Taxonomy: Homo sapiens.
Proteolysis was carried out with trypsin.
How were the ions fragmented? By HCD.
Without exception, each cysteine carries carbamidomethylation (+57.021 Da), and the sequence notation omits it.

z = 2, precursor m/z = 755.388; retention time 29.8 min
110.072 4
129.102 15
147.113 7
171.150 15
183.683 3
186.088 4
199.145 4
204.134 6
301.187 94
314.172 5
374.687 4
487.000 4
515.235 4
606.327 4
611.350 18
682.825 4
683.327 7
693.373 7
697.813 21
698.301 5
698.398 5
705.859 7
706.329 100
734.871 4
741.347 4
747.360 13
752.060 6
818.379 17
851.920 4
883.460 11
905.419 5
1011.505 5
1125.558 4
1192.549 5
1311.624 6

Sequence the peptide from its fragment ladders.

The precursor at m/z 755.388 with charge 2+ has a neutral mass of 1508.761 Da.

y series read C-terminus first; origin at water plus a proton (19.018):
y1 147.113: +128.095 = K
y2 204.134: +57.021 = G
y3 301.187: +97.053 = P
y? 611.350: +310.163 = an unread stretch
y? 883.460: +272.110 = an unread stretch
y? 1011.505: +128.045 = Q
y? 1125.558: +114.053 = N
y? 1311.624: +186.066 = a gap (could be W, or A + D, or E + G, in either order)
The last y ion falls 198.14 short of MH+, which corresponds to perhaps V + V

In the b series, reading runs from the N-terminus and begins at a proton (1.007):
b2 199.145: +198.138 = perhaps V + V
b3 314.172: +115.027 = perhaps D
b? 741.347: +427.175 = an unread stretch

From b 314.172, y 1125.558 and the neutral mass: 71.05 = A
From b 741.347, y 883.460 and the neutral mass: 114.03 = N
From b 741.347, y 611.350 and the neutral mass: 158.08 = a gap (could be A + S, or G + T, in either order)

These singly charged ions give only part of the sequence: [gap 198.138][gap 115.027]ANQN[gap 158.08][gap 310.163]PGK.

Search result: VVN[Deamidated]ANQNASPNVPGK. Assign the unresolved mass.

198.138: VV, 198.137 by calculation
115.027: N[Deamidated], 115.027 by calculation
158.08: AS, 158.069 by calculation
310.163: PNV, 310.164 by calculation
Its calculated mass is 1508.758 Da, and the precursor gives 1508.761.

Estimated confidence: confident, 99%
Assigned peaks:
| m/z | ion |
|---|---|
| 129.102 | y1-18 |
| 147.113 | y1 |
| 171.150 | a2 |
| 186.088 | AN internal |
| 199.145 | b2 |
| 204.134 | y2 |
| 301.187 | y3 |
| 314.172 | b3 |
| 611.350 | y6 |
| 705.859 | y14(2+) |
| 741.347 | b7 |
| 883.460 | y9 |
| 1011.505 | y10 |
| 1125.558 | y11 |
| 1192.549 | b12-17 |
| 1311.624 | y13 |